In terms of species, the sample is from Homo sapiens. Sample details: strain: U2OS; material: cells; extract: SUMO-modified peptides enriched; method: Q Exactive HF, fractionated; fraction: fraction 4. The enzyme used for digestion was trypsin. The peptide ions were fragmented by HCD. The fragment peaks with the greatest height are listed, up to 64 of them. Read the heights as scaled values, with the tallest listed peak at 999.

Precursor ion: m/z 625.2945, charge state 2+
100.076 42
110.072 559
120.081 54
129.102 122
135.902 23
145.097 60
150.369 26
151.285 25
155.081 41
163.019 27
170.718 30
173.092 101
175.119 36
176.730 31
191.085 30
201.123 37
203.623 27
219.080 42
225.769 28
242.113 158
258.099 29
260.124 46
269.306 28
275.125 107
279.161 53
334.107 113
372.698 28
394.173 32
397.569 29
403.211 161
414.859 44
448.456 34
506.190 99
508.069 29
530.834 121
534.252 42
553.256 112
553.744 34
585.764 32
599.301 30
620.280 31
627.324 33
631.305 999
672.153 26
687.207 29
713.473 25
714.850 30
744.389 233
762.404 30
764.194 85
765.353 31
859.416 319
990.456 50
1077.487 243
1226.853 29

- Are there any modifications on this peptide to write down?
  No.

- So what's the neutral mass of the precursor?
  1248.574 Da, i.e. (m/z − 1.00728) × 2.

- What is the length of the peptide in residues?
  11 residues long.

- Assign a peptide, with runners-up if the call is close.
  - ATSMDLPMPMR, secure, 99%

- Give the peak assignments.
  m/z 175.119: y1
m/z 403.211: y3
m/z 534.252: y4
m/z 631.305: y5
m/z 744.389: y6
m/z 372.698: y6^2
m/z 859.416: y7
m/z 990.456: y8
m/z 1077.487: y9
m/z 173.092: b2
m/z 260.124: b3
m/z 506.190: b5
m/z 155.081: b2-18
m/z 242.113: b3-18
m/z 145.097: a2
m/z 191.085: int SM-28
m/z 219.080: int SM
m/z 334.107: int SMD

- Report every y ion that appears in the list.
  y1, y3, y4, y5, y6, y7, y8 and y9.